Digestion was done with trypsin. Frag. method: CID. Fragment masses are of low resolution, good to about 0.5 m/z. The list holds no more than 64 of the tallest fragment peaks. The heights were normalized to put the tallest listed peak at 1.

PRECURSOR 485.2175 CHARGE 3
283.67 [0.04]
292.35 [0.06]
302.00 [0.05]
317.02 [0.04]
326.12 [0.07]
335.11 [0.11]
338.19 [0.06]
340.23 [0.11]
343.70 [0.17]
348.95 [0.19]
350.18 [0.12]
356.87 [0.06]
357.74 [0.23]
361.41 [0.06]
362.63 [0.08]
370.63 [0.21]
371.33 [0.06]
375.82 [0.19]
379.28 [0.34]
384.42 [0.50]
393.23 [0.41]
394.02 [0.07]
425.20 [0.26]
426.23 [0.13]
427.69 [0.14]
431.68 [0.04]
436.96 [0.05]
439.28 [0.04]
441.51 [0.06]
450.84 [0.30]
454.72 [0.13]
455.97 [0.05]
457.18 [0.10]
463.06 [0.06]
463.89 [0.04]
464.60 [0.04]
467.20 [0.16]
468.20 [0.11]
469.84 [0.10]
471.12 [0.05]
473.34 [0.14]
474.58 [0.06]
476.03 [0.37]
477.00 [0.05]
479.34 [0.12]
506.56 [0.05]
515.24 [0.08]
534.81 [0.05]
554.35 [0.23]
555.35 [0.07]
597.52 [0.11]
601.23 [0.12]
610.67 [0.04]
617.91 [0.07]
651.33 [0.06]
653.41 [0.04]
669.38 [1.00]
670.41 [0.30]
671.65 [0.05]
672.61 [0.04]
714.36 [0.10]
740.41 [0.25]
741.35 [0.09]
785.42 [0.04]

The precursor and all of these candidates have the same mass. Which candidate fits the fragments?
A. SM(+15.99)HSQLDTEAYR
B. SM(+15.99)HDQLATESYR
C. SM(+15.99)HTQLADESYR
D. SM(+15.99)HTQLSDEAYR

SM(+15.99)HTQLADESYR, option C. Matched fragment ions of the b and y series: 3 for A, 6 for B, 17 for C and 10 for D.

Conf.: 0.99
What each peak is: 338.19 (y2), 357.74 (b6++), 370.63 (y6++), 384.42 (b7-H2O++), 393.23 (b7++), 425.20 (y3), 450.84 (b8++), 473.34 (b4), 479.34 (prec-H2O+++), 515.24 (b9++), 554.35 (y4), 555.35 (y4 M+1), 601.23 (b5), 651.33 (y5-H2O), 669.38 (y5), 670.41 (y5 M+1), 714.36 (b6), 740.41 (y6), 741.35 (y6 M+1), 785.42 (b7)